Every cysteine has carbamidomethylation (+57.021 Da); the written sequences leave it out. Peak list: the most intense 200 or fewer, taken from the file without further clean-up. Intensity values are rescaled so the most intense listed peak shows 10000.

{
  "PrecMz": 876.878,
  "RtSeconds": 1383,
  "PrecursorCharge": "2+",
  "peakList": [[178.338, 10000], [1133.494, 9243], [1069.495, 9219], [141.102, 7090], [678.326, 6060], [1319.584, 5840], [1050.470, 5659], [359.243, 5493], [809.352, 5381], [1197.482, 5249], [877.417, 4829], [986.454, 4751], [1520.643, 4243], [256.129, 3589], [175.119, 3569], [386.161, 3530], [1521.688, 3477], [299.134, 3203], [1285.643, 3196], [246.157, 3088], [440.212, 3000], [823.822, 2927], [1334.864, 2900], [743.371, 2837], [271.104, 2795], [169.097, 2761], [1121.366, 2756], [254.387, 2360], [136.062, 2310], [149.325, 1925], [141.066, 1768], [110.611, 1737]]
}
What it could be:
1) APSNSVM[Oxidation]NEEGM[Oxidation]DLAR, almost certain
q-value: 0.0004 | Precursor neutral mass: 1751.741 Da
Fragment ions:
ion	m/z
a2	141.102
b2	169.097
y1	175.119
y2	246.157
b3	256.129
internal PSN	299.134
y3	359.243
y6	678.326
y7-CH4SO	743.371
y9-CH4SO	986.454
y9	1050.470
y10-CH4SO	1133.494
y10	1197.482
y12-CH4SO	1319.584

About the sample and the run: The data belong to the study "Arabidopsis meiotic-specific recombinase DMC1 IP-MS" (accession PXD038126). The sample under study is from Arabidopsis thaliana. The sample: treatment: anti-FLAG immunoprecipitation. The protein sample was treated with trypsin for digestion. Data were collected with HCD fragmentation on Orbitrap Fusion Lumos.